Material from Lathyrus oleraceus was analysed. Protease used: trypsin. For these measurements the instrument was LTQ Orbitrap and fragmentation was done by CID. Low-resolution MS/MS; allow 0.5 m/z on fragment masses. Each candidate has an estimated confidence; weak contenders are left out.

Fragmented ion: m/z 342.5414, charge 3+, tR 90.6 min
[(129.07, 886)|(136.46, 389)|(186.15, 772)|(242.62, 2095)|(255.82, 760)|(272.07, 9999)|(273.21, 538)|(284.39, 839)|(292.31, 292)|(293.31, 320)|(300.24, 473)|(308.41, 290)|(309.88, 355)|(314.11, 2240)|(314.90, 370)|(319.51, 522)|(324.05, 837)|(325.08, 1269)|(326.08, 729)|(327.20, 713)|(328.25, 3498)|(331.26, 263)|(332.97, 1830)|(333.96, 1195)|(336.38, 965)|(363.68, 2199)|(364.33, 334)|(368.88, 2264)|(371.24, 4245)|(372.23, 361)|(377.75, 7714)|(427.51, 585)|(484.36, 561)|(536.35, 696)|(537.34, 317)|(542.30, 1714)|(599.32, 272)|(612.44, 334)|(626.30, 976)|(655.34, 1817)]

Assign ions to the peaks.
y3 +VPR 371.24 | y3(2+) 186.15 | y4 +I 484.36 | y4(2+) 242.62 | y5 +D 599.32 | y5(2+) 300.24 | b2(2+) +KQ 129.07 | b3 +G 314.11 | b5 +LD 542.30 | b6 +I 655.34 | b6(2+) 328.25 | b7(2+) +V 377.75 | b7-H2O(2+) 368.88 | y2 or b5(2+) 272.07 | y3 iso1 372.23

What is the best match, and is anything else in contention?
KQGLDIVPR
Confidence: 0.99

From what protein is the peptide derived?
Sucrose synthase (Sus1, Q9T0M9, Pisum sativum), residues 323 to 331; it is shared, with other genes numbering 1.

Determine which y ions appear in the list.
y3, y4 and y5.

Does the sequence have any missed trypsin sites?
Count: 1. Location: after K1.

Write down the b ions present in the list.
b2, b3, b5, b6 and b7.